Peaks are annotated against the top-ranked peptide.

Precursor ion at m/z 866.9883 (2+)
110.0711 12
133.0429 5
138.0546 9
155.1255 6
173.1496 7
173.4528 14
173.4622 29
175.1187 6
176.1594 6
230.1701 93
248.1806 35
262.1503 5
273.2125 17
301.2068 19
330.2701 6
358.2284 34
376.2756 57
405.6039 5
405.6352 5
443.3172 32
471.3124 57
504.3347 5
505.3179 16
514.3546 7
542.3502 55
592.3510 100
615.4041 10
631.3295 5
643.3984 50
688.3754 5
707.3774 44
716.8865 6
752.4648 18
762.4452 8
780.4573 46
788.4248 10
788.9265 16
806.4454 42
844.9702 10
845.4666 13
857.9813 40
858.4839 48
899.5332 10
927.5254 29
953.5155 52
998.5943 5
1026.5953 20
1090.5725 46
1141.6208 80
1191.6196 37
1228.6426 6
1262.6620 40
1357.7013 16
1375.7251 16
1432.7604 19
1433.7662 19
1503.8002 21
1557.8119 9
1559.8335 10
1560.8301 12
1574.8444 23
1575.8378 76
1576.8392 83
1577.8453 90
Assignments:
- 110.0711: immonium H
- 230.1701: whole tag
- 273.2125: a1
- 301.2068: b1
- 358.2284: b2
- 376.2756: y1
- 443.3172: a3
- 471.3124: b3
- 505.3179: y2
- 514.3546: a4
- 542.3502: b4
- 592.3510: y3
- 615.4041: a5
- 643.3984: b5
- 688.3754: y10^2+
- 707.3774: y4
- 716.8865: y11^2+
- 752.4648: a6
- 762.4452: b6-H2O
- 780.4573: b6
- 806.4454: y5
- 857.9813: precursor-H2O^2+
- 858.4839: precursor-H2O^2+ 13C
- 899.5332: a7
- 927.5254: b7
- 953.5155: y6
- 998.5943: a8
- 1026.5953: b8
- 1090.5725: y7
- 1141.6208: b9
- 1191.6196: y8
- 1228.6426: b10
- 1262.6620: y9
- 1357.7013: b11
- 1432.7604: y11
- 1433.7662: y11 13C
Peptide: [TMT6plex]-AGIATHFVDSEK[TMT6plex], 0.99
Modifications: a TMT 6/10/11-plex tag on the N-terminus and a TMT 6/10/11-plex tag on K12; Formula: C72[13C]8H127N17[15N]2O23; Theoretical neutral mass: 1731.9561 Da; Error: +3.4 ppm; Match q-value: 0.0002; Protein: 3-hydroxyisobutyryl-CoA hydrolase, mitochondrial (HIBCH, Q6NVY1); Protein positions: 210-221; Taxon: Homo sapiens; Residues the ladder does not order: none

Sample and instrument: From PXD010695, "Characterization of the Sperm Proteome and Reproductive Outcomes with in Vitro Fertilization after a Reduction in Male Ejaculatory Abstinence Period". Organism(s): Homo sapiens. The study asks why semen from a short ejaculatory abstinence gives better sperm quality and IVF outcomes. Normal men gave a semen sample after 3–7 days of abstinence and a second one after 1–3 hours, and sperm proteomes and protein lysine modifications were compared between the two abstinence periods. Recorded for this sample: material: sperm from semen; clinical group: normal. Protein cleavage by trypsin. MS instrument: Orbitrap Fusion | fragmentation: HCD.